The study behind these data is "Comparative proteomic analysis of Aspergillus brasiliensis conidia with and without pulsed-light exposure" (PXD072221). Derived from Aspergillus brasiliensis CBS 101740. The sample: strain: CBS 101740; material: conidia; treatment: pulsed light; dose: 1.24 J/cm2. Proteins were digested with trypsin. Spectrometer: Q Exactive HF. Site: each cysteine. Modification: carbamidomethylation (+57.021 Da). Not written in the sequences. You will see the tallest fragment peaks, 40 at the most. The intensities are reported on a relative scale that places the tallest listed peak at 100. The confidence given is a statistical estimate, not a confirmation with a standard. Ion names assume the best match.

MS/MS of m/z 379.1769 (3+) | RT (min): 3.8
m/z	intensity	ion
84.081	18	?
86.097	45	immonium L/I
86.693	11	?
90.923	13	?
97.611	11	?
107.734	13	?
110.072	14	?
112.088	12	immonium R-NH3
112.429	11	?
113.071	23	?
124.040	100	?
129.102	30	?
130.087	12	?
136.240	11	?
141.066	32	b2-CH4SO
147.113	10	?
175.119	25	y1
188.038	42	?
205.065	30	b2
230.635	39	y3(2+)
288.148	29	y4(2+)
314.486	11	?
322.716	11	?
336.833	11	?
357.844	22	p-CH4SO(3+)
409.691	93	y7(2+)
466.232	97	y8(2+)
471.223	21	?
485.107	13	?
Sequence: GM[+15.9949]LGGEDRER - 99%
Precursor error: +0.1 ppm
Intensity explained: 52%
Bonds covered: 5 of 9
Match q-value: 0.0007
Species: Aspergillus brasiliensis
Observed mass: 1134.509 Da
Order not fixed by the main ion series: G1-M2, G4-E6, R8-E9